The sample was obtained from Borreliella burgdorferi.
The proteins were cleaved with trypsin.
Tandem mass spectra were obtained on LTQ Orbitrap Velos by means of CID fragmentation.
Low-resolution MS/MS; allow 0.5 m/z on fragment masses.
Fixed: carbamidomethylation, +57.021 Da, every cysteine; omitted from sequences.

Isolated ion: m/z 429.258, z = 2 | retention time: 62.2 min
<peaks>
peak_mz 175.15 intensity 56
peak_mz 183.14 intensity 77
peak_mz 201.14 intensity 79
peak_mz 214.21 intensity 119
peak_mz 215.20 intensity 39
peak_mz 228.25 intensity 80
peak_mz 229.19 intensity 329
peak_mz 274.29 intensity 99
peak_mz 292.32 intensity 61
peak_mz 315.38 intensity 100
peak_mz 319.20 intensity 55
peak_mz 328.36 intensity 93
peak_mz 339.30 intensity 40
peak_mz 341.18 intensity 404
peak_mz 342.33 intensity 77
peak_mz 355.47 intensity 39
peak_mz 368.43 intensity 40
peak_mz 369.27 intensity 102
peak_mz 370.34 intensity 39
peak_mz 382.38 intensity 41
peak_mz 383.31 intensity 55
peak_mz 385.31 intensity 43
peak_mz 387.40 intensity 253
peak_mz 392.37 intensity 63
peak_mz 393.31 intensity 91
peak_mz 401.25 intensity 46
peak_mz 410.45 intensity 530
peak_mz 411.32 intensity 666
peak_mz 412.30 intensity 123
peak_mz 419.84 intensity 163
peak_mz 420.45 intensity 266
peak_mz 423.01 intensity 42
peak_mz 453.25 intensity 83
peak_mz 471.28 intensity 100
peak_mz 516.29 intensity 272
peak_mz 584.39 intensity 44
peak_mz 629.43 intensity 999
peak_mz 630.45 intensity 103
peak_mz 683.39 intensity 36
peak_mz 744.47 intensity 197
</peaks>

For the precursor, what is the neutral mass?
M = (m/z − 1.00728) × 2 = 856.501 Da.

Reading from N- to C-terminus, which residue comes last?
Arginine, symbol R.

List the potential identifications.
IDLEIVR, confident

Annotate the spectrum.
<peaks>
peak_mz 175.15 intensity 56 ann y1
peak_mz 183.14 intensity 77 ann ?
peak_mz 201.14 intensity 79 ann a2
peak_mz 214.21 intensity 119 ann ?
peak_mz 215.20 intensity 39 ann ?
peak_mz 228.25 intensity 80 ann ?
peak_mz 229.19 intensity 329 ann b2
peak_mz 274.29 intensity 99 ann y2
peak_mz 292.32 intensity 61 ann ?
peak_mz 315.38 intensity 100 ann y5++
peak_mz 319.20 intensity 55 ann ?
peak_mz 328.36 intensity 93 ann ?
peak_mz 339.30 intensity 40 ann ?
peak_mz 341.18 intensity 404 ann ?
peak_mz 342.33 intensity 77 ann ?
peak_mz 355.47 intensity 39 ann ?
peak_mz 368.43 intensity 40 ann ?
peak_mz 369.27 intensity 102 ann y3-H2O
peak_mz 370.34 intensity 39 ann ?
peak_mz 382.38 intensity 41 ann ?
peak_mz 383.31 intensity 55 ann ?
peak_mz 385.31 intensity 43 ann ?
peak_mz 387.40 intensity 253 ann y3
peak_mz 392.37 intensity 63 ann ?
peak_mz 393.31 intensity 91 ann ?
peak_mz 401.25 intensity 46 ann ?
peak_mz 410.45 intensity 530 ann ?
peak_mz 411.32 intensity 666 ann ?
peak_mz 412.30 intensity 123 ann ?
peak_mz 419.84 intensity 163 ann ?
peak_mz 420.45 intensity 266 ann p-H2O++
peak_mz 423.01 intensity 42 ann ?
peak_mz 453.25 intensity 83 ann b4-H2O
peak_mz 471.28 intensity 100 ann b4
peak_mz 516.29 intensity 272 ann y4
peak_mz 584.39 intensity 44 ann b5
peak_mz 629.43 intensity 999 ann y5
peak_mz 630.45 intensity 103 ann y5 isotope
peak_mz 683.39 intensity 36 ann b6
peak_mz 744.47 intensity 197 ann y6
</peaks>